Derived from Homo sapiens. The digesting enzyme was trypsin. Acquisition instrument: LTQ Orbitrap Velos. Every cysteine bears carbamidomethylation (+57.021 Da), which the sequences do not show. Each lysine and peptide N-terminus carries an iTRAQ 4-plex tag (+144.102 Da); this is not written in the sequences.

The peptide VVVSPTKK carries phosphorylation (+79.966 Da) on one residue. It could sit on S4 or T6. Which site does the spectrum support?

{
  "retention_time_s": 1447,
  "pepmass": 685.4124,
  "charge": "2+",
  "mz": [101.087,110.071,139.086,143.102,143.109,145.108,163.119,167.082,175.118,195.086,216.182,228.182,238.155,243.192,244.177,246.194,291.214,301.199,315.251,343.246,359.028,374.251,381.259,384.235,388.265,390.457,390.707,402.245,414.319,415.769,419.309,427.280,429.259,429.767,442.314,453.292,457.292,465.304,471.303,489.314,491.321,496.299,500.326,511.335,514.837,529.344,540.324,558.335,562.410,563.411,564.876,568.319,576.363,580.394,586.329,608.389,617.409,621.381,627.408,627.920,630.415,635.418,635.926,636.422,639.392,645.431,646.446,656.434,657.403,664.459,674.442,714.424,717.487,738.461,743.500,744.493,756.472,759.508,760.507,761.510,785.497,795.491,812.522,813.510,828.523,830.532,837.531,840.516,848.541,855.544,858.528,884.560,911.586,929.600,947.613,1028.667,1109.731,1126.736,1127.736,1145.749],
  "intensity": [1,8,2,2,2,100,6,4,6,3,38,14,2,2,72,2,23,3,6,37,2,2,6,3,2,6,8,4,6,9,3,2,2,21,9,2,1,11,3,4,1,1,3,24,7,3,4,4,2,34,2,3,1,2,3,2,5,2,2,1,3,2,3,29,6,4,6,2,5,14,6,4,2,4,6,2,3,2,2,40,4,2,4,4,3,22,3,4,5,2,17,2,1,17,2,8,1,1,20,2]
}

It is on S4, making the peptide VVVS[Phospho]PTKK. Ion evidence (y4²⁺ at 381.259, y3 at 664.459 and y4 at 761.510) fits S4, not T6.

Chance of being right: 99%
Marked peaks:
145.108: whole tag
216.182: a1
244.177: b1
291.214: y1
315.251: a2
343.246: b2
374.251: int(TK)
381.259: y4²⁺
414.319: a3
415.769: y5-H3PO4²⁺
442.314: b3
453.292: int(PTK-H2O)
465.304: y6-H3PO4²⁺
471.303: int(PTK)
491.321: b7-H3PO4²⁺
511.335: b4-H3PO4
514.837: y7-H3PO4²⁺
563.411: y2
608.389: b5-H3PO4
636.422: precursor-H3PO4²⁺
646.446: y3-H2O
664.459: y3
743.500: y4-H2O
744.493: y4-H2O 13C
761.510: y4
830.532: y5-H3PO4
929.600: y6-H3PO4
1028.667: y7-H3PO4